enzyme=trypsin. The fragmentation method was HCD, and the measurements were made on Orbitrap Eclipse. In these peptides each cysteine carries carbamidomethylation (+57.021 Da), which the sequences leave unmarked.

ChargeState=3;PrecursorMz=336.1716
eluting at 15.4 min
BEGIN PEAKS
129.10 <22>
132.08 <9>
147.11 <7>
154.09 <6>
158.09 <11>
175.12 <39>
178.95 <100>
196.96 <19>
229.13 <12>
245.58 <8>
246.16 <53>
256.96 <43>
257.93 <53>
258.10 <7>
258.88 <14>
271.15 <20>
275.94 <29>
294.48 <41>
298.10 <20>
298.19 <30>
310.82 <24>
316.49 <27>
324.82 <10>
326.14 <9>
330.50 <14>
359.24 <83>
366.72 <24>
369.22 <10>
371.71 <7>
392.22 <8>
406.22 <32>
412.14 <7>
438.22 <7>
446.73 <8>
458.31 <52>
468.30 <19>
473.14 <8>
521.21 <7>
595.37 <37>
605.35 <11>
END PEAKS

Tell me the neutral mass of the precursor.
The expression (m/z − 1.00728) × 3 evaluates to 1005.493 Da.

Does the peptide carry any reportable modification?
No reportable modification.

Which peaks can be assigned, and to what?
y1+ +R at 175.12, y2+ +A at 246.16, y3+ +I at 359.24, y4+ +V at 458.31, y5+ +H at 595.37, y5++ at 298.19, y6++ +H at 366.72, y7++ +C at 446.73, b3+ +NCH at 412.14, y1-NH3+ at 158.09, y2-NH3+ at 229.13, y7-NH3++ at 438.22, parent-NH3+++ at 330.50

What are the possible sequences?
1) NCHHVIAR [secure, 99%]